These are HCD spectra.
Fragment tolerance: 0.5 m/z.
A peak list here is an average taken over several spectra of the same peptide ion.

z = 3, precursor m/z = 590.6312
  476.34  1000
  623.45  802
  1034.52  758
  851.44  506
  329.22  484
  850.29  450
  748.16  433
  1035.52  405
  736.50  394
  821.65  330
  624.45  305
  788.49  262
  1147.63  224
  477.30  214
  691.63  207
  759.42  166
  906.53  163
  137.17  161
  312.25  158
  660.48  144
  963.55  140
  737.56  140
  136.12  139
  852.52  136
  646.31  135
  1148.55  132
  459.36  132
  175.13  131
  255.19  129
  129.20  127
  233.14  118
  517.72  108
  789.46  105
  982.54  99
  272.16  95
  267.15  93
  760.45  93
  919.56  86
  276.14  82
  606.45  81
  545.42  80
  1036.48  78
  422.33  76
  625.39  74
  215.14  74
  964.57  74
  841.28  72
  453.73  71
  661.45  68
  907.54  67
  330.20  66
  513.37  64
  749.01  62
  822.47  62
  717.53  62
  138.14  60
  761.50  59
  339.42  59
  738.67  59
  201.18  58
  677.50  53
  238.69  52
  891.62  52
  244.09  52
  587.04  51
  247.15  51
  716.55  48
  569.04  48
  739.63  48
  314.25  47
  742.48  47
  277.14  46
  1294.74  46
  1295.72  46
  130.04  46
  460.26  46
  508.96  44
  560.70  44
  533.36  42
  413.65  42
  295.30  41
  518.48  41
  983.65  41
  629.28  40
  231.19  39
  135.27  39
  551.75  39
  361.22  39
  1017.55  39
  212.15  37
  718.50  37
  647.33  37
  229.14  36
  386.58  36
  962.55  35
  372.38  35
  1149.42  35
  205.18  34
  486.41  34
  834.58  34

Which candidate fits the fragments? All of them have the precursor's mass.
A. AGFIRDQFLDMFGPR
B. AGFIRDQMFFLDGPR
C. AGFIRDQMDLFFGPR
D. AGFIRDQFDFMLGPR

C

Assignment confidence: high, 99%
Peak annotations: b2 (129.20); y1 (175.13); y4++ (238.69); y2-NH3 (255.19); y2 (272.16); b3 (276.14); y3-NH3 or y5++ (312.25); y3 (329.22); y4-NH3 (459.36); y4 (476.34); y4 iso1 (477.30); b9++ (517.72); b5 (545.42); y5-NH3 (606.45); y5 (623.45); y5 iso1 (624.45); b6 (660.48); b6 iso1 (661.45); y11++ (691.63); y6 (736.50); y6 iso1 (737.56); y12++ (748.16); b7 (788.49); b7 iso1 (789.46); y13++ (821.65); y14++ (850.29); y7 (851.44); y7 iso1 (852.52); b8 (919.56); y8 (982.54); y8 iso1 (983.65); b9-NH3 (1017.55); b9 (1034.52); b9 iso1 (1035.52); b10 (1147.63); b10 iso1 (1148.55); b11 (1294.74); b11 iso1 (1295.72)